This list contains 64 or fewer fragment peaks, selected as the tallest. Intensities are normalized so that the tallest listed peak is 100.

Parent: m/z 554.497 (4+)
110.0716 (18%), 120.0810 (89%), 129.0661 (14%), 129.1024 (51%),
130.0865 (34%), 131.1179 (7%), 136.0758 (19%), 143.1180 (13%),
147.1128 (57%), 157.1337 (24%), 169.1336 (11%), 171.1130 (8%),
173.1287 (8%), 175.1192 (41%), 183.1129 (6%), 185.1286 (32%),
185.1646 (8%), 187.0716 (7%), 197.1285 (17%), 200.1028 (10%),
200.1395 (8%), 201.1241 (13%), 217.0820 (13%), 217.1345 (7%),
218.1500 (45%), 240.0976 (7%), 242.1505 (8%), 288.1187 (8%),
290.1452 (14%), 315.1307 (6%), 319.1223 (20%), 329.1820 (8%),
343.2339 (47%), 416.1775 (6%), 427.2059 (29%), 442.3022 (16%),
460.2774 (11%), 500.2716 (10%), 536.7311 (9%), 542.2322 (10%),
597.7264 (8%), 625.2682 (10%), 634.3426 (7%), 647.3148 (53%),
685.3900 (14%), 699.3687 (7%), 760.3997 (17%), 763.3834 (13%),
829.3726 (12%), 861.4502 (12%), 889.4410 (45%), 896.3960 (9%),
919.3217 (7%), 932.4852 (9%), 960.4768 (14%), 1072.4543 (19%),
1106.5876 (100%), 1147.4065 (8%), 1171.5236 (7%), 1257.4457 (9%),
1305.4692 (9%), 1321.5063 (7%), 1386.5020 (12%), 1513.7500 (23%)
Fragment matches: {"y1 +R": 175.1192, "y2 +D": 290.1452, "y3 +H": 427.2059, "y4 +D": 542.2322, "y7 +DDM[Oxidation]": 919.3217, "y9 +NN": 1147.4065, "b2 +IA": 185.1286, "b5 +VTD": 500.2716, "b7 +AQ": 699.3687, "y5-CH4SO": 625.2682, "y10-H2O": 1257.4457, "y11-NH3": 1386.5020, "a2": 157.1337, "immonium H": 110.0716}
Matches:
1. IAVTDAQLQQNNDDM[Oxidation]DHDR (confident)
Modifications: oxidation on M15 | Monoisotopic mass: 2213.9607 Da

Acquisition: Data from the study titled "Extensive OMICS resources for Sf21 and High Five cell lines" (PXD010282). The study covers Spodoptera frugiperda and Trichoplusia ni. Sample details: strain: Sf21; material: cells; extract: tryptic peptides, high pH reversed-phase prefractionated; method: MaxQuant Andromeda peak list, HCD FTMS. The sample was digested using trypsin. Where isotope peaks gave a fragment's charge, it was converted to its singly charged m/z.